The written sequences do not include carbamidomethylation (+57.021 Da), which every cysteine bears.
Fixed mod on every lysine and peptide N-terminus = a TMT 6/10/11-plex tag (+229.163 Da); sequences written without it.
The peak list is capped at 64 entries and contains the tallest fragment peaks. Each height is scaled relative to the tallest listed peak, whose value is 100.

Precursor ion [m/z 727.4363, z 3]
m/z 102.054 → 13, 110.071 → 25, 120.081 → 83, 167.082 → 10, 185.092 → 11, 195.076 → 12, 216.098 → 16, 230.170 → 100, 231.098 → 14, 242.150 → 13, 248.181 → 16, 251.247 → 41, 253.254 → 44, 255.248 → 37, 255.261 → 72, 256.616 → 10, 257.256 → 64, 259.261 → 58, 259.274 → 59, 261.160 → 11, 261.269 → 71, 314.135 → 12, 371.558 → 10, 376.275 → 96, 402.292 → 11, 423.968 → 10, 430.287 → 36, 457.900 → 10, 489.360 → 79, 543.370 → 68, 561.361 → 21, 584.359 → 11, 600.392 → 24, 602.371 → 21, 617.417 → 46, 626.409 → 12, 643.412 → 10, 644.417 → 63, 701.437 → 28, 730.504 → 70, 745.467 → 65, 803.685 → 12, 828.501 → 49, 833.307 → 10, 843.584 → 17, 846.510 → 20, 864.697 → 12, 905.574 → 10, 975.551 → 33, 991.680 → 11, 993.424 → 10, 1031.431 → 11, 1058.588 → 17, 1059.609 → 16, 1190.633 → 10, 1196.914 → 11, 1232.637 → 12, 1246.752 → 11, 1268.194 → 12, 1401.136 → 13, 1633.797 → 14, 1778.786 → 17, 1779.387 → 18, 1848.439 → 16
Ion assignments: E immonium 102.054, F immonium 120.081, int(TN) 216.098, intact tag 230.170, int(TE) 231.098, int(LQ) 242.150, int(FL) 261.160, y1 376.275, a2 402.292, b2 430.287, y2 489.360, b3 543.370, y3-NH3 600.392, y3 617.417, b4-H2O 626.409, b4 644.417, y4 730.504, b5 745.467, b6-H2O 828.501, y5 843.584, b6 846.510, b7 975.551, b8-H2O 1058.588, b9 1190.633
Potential peptides: {"SLLTTTETNFLLQIK": 0.99}
Modifications: only the fixed ones | Calculated mass: 2179.2870 Da | Precursor mass error: +0.0 ppm | Bonds covered: 12 of 14 | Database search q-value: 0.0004 | Measured neutral mass: 2179.287 Da | Residues the ladder does not order: S1-L2, T8-N9

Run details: The sample originates from Mytilus galloprovincialis. The sample: material: oocytes; multiplexed conditions: seawater control, DMSO 1.5 M, ethylene glycol 1.5 M, each cryoprotectant with flash freezing or monitored slow freezing; fraction: 8. The proteins underwent trypsin digestion. Data were collected on LTQ Orbitrap Elite.